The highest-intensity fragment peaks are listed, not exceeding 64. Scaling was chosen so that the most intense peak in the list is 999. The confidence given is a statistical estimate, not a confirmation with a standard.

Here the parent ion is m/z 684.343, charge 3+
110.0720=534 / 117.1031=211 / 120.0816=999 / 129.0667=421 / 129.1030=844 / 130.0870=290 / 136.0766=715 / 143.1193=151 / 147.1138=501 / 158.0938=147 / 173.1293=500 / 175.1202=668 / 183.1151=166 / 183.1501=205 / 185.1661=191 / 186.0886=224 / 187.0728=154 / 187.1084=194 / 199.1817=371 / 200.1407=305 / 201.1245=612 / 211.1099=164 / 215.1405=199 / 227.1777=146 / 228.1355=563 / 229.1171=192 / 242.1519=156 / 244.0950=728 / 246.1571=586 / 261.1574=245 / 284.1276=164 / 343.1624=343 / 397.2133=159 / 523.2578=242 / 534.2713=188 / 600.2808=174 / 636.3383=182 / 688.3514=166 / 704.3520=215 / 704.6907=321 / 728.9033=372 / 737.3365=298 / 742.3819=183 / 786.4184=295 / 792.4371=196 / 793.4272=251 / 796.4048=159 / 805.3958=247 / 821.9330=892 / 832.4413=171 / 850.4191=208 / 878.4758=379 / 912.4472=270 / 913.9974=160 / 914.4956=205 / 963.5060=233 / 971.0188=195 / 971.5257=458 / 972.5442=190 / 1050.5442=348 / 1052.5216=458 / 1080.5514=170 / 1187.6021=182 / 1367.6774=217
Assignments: 120.0816 = immonium F; 136.0766 = immonium Y; 175.1202 = y1; 228.1355 = b2; 110.0720 = immonium H; 1050.5442 = y8; 343.1624 = b3; 200.1407 = a2; 737.3365 = y5; 912.4472 = y15++; 805.3958 = y13++; 963.5060 = y7; 850.4191 = y6; 1187.6021 = y9; 600.2808 = y4; 688.3514 = y11++; 211.1099 = b2-NH3; 158.0938 = y1-NH3
Ranking:
#1 VQDVFSSTHSLLHYFDR (0.99)
PTMs: none | Intensity explained: 32% | Backbone bonds with an ion: 11 of 16 | Protein match: Anaphase-promoting complex subunit 5 (ANAPC5, Q9UJX4) | Taxon: Homo sapiens | Observed mass: 2050.007 Da | Residues whose order the peaks leave open: V1-Q2, F5-S6, S7-T8, Y14-D16

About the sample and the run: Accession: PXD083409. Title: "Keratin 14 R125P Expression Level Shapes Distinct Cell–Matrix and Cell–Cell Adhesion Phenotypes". Source species: Homo sapiens. Sample details: material: integrin adhesion complexes from keratinocytes; time: 72 h culture; extract: DTBP-crosslinked integrin adhesion complex isolation, in-gel trypsin digestion. Digestion protease: trypsin. Which instrument? Q Exactive HF.